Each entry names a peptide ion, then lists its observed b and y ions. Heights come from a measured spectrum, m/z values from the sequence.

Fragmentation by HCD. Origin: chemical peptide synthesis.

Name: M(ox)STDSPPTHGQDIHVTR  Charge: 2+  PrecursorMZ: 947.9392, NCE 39
175.1190 36 y1
235.0747 28 b2
276.1666 31 y2
375.2350 15 y3
451.1493 9 b4
512.2939 28 y4
531.7756 35 y9++
625.3780 96 y5
630.8258 25 y11++
679.3522 100 y12++
722.8682 9 y13++
740.4050 21 y6
925.4850 92 y8
1062.5439 45 y9
1163.5916 33 y10
1260.6444 100 y11
1357.6971 56 y12
1444.7291 9 y13

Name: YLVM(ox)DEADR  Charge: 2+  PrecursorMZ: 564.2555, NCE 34
175.1190 43 y1
277.1547 100 b2
290.1459 6 y2
361.1830 24 y3
376.2231 9 b3
376.6476 15 y6++
426.1818 21 y7++
482.7238 3 y8++
490.2256 51 y4
523.2585 1 b4
605.2526 90 y5
752.2880 96 y6
851.3564 82 y7
964.4404 13 y8

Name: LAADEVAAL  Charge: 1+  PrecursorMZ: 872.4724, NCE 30
132.1019 15 y1
185.1284 48 b2
203.1390 13 y2
256.1656 61 b3
371.1925 81 b4
500.2351 100 b5
599.3035 76 b6
670.3406 59 b7

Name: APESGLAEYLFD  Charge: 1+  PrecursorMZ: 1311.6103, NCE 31
169.0972 6 b2
281.1132 10 y2
298.1397 17 b3
385.1718 8 b4
442.1932 17 b5
555.2773 100 b6
626.3144 43 b7
755.3570 81 b8
918.4203 60 b9
1031.5044 23 b10
1178.5729 8 b11

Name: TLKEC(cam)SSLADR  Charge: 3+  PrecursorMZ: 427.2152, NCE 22
175.1190 8 y1
181.0951 1 y3++
215.1390 14 b2
237.6372 9 y4++
281.1532 3 y5++
290.1459 9 y2
316.6573 4 b5++
324.6692 1 y6++
360.1733 6 b6++
361.1830 74 y3
403.6893 6 b7++
460.2313 1 b8++
472.2766 2 b4
474.2671 47 y4
533.2533 100 y9++
561.2991 29 y5
589.7953 29 y10++
632.3073 4 b5
648.3311 7 y6
719.3392 6 b6
806.3713 14 b7
808.3618 2 y7
937.4044 3 y8

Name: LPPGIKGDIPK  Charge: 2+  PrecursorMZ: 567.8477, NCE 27
147.1128 2 y1
211.1441 25 b2
244.1656 14 y2
357.2496 8 y3
365.2183 1 b4
462.7793 25 y9++
478.3024 2 b5
511.3057 100 y10++
529.2980 3 y5
657.3930 3 y6
778.4457 10 b8
827.4985 4 y8
891.5298 10 b9
924.5513 74 y9
1021.6041 2 y10

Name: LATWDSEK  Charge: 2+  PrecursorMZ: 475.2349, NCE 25
147.1128 3 y1
185.1284 38 b2
276.1554 1 y2
286.1761 5 b3
332.6505 1 y5++
363.1874 7 y3
383.1743 17 y6++
478.2144 13 y4
664.2937 22 y5
765.3414 100 y6
836.3785 38 y7

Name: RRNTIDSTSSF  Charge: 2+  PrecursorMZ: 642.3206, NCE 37
166.0863 19 y1
253.1183 16 y2
313.2095 3 b2
321.1957 3 b5++
340.1503 3 y3
378.7092 100 b6++
422.2252 4 b7++
427.2524 2 b3
472.7491 4 b8++
516.2651 8 b9++
559.7811 7 b10++
641.3842 3 b5
756.4111 3 b6
1031.5228 1 b9

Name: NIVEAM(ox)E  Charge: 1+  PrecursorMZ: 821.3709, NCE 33
228.1343 100 b2
295.0958 72 y2
327.2027 54 b3
366.1329 46 y3
456.2453 27 b4
495.1755 8 y4
527.2824 15 b5
594.2440 12 y5

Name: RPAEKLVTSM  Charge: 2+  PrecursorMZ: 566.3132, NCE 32
150.0583 45 y1
237.0903 78 y2
254.1611 5 b2
325.1983 4 b3
338.1380 33 y3
348.2136 17 b6++
397.7478 24 b7++
437.2065 5 y4
448.2716 23 b8++
454.2408 31 b4
491.7876 31 b9++
582.3358 43 b5
678.3855 6 y6
695.4199 62 b6
794.4883 100 b7
895.5359 20 b8
975.5179 3 y9
982.5680 5 b9

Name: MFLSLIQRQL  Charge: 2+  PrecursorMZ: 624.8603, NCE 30
132.1019 10 y1
279.1162 82 b2
392.2002 15 b3
416.2616 14 y3
479.2323 9 b4
544.3202 42 y4
657.4042 70 y5
770.4883 40 y6
857.5203 100 y7
970.6044 72 y8
989.5601 8 b8
1117.6729 11 y9

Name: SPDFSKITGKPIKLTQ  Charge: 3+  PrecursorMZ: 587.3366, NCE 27
147.0764 27 y1
185.0921 27 b2
248.1241 16 y2
300.1190 27 b3
350.2236 51 y6++
361.2082 2 y3
414.2711 2 y7++
438.7267 1 b8++
442.7818 2 y8++
447.1874 10 b4
489.3031 9 y4
493.3057 6 y9++
531.2849 57 b10++
534.2195 3 b5
549.8477 4 y10++
579.8113 3 b11++
602.3872 6 y5
613.8952 7 y11++
636.3533 2 b12++
657.4112 28 y12++
662.3144 6 b6
699.4399 100 y6
730.9454 29 y13++
756.9429 9 b14++
775.3985 9 b7
788.4589 66 y14++
807.4667 17 b15++
836.9852 7 y15++
876.4462 8 b8
884.5564 3 y8
933.4677 6 b9
985.6041 6 y9
1061.5626 10 b10
1098.6881 1 y10

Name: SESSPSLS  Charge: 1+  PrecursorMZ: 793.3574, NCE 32
217.0819 21 b2
219.1339 10 y2
304.1139 6 b3
306.1660 5 y3
391.1460 6 b4
403.2187 100 y4
490.2508 10 y5
688.3148 6 b7